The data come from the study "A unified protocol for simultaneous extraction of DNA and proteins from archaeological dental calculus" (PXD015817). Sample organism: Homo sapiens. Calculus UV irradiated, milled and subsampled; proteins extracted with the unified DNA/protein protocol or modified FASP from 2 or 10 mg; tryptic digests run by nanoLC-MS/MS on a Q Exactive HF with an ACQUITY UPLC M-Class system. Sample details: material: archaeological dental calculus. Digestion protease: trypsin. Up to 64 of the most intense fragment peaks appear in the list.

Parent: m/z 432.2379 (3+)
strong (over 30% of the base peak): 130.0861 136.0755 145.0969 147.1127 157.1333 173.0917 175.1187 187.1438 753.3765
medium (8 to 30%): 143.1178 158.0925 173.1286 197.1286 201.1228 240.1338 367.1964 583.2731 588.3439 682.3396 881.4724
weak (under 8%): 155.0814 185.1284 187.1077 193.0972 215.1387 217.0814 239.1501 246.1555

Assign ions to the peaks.
147.1127 [y1]; 367.1964 [y3]; 583.2731 [y5]; 682.3396 [y6]; 753.3765 [y7]; 881.4724 [y8]; 173.0917 [b2]; 130.0861 [y1-NH3]; 155.0814 [b2-H2O]; 145.0969 [a2]; 157.1333 [int AI-CO]; 185.1284 [int AI]; 187.1077 [int VS]; 217.0814 [int SE]; 136.0755 [imm Y]

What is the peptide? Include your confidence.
{"TAIQKAVSEGYK": "almost certain, 99%"}

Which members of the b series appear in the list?
b2.

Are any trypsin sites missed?
missed=1; after K5.

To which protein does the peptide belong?
Cytidine deaminase (CDA, P32320), residues 69 to 80.

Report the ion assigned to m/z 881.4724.
It is y8 at m/z 881.4724: the last 8 residues (KAVSEGYK), charge 1+.